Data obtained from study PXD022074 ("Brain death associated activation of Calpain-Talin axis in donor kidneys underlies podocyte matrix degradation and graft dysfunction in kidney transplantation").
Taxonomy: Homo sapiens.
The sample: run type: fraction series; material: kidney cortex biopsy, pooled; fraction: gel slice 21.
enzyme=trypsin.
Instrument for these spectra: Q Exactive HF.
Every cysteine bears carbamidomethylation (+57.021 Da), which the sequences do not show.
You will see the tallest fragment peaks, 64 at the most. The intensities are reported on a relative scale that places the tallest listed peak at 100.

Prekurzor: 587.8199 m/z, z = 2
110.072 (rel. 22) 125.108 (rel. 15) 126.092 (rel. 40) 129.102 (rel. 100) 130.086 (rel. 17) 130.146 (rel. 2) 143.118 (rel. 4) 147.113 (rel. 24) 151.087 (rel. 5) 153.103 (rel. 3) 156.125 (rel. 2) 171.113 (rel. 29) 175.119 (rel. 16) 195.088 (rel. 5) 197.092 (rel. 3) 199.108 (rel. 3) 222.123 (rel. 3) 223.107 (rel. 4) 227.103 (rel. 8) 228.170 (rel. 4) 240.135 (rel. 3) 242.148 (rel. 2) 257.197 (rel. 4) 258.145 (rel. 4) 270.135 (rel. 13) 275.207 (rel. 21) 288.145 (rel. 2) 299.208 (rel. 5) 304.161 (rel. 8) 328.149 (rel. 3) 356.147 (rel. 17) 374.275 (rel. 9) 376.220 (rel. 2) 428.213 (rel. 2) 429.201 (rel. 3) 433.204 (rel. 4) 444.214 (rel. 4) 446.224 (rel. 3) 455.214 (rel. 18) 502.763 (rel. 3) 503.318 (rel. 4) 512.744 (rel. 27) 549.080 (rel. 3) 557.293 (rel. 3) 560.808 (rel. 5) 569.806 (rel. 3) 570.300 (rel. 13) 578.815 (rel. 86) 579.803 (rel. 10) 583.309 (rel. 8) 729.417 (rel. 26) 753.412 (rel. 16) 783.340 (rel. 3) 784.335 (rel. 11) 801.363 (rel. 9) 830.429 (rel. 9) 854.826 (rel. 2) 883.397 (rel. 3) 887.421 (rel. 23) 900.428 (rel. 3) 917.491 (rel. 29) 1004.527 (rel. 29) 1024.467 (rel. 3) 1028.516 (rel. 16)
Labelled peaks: 147.113: y1 +K | 275.207: y2 +K | 374.275: y3 +V | 503.318: y4 +E | 729.417: y6 +PE | 917.491: y8 +ST | 1004.527: y9 +S | 502.763: y9++ | 171.113: b1 +[+42.0106]-K | 258.145: b2 +S | 446.224: b4 +ST | 801.363: b7 +PEE | 900.428: b8 +V | 1028.516: b9 +K | 129.102: y1-H2O | 130.086: y1-NH3 | 257.197: y2-H2O | 240.135: b2-H2O | 328.149: b3-NH3 | 428.213: b4-H2O | 429.201: b4-NH3 | 784.335: b7-NH3 | 883.397: b8-NH3 | 143.118: a1 | 578.815: parent-H2O++ | 199.108: internal TP | 227.103: internal PE | 228.170: internal VK | 356.147: internal PEE | 455.214: internal PEEV | 583.309: internal PEEVK
Possible identities:
1. [+42.0106]-KSSTPEEVKK, probability 90%
Calculated mass: 1173.6241 Da; Precursor error: +1.0 ppm; Cleavages seen: 7 of 9; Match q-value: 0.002; Protein match: Cofilin-1 (CFL1, P23528); Protein positions: 22-31; Measured neutral mass: 1173.625 Da; Order taken from the database: S3-T4, P5-E6